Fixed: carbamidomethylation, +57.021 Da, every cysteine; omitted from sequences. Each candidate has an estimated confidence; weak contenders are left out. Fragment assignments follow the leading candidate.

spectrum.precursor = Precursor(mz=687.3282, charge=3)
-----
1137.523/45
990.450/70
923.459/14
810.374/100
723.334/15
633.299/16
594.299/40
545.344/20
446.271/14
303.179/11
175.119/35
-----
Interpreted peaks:
m/z 175.119: y1
m/z 303.179: y3
m/z 594.299: y5
m/z 633.299: b5
m/z 810.374: y7
m/z 923.459: y8
m/z 990.450: b8
m/z 1137.523: b9
What it could be: {"FRDDVIEDFISEYQAGR": "99%"}
Formula: C91H134N24O31
Precursor mass error: -0.9 ppm
Explained intensity: 87%
Backbone bonds with an ion: 7 of 16
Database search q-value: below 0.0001

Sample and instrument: Organism: Microbacterium sp. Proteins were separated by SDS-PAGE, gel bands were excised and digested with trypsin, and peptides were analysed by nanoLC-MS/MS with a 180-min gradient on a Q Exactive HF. Conditions of this sample: strain: HG3. The digest was prepared with trypsin. The instrument used was Q Exactive HF.